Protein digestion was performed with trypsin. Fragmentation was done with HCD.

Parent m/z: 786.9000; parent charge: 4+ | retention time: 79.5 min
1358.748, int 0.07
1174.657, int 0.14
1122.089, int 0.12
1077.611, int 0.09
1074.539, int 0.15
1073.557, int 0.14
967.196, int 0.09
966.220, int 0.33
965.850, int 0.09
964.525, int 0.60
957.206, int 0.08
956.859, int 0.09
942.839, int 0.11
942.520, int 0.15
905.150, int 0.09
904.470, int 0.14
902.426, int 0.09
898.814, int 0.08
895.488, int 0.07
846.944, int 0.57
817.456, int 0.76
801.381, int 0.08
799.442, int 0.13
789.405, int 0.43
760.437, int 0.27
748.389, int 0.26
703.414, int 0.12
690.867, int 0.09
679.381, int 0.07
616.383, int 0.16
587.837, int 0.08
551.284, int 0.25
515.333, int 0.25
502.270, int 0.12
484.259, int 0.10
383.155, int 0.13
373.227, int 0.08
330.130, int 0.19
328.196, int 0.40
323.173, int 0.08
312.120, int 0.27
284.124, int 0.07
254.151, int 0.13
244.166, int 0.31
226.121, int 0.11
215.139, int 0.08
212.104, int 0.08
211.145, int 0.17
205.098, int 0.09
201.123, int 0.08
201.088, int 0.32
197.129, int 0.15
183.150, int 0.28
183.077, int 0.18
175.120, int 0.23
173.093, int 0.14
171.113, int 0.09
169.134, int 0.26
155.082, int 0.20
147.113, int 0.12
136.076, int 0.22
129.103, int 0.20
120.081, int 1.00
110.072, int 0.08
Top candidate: EAEAPVGFTPPQLDPNTPSPIFGGSTGGLLR + a sodium ion in place of a proton (+21.982 Da) (site open), probable, 90%
Neutral mass: 3143.571 Da
Marked peaks: [(120.081, "immonium F"), (169.134, "int PV-CO"), (171.113, "int GL"), (173.093, "a2"), (175.120, "y1"), (183.077, "b2-H2O"), (183.150, "int PI-CO"), (197.129, "int PV"), (201.088, "b2"), (205.098, "int GF"), (211.145, "int PI"), (212.104, "int PN"), (226.121, "int PQ"), (254.151, "int PVG"), (312.120, "b3-H2O"), (323.173, "int PPQ"), (330.130, "b3"), (383.155, "b4-H2O"), (502.270, "int PVGFT"), (515.333, "y5"), (587.837, "y12++"), (616.383, "y6"), (703.414, "y7"), (760.437, "y8"), (799.442, "y9-H2O"), (801.381, "b8"), (817.456, "y9"), (902.426, "b9"), (964.525, "y10"), (1073.557, "y21++"), (1077.611, "y11"), (1122.089, "y22++"), (1174.657, "y12"), (1358.748, "y14")]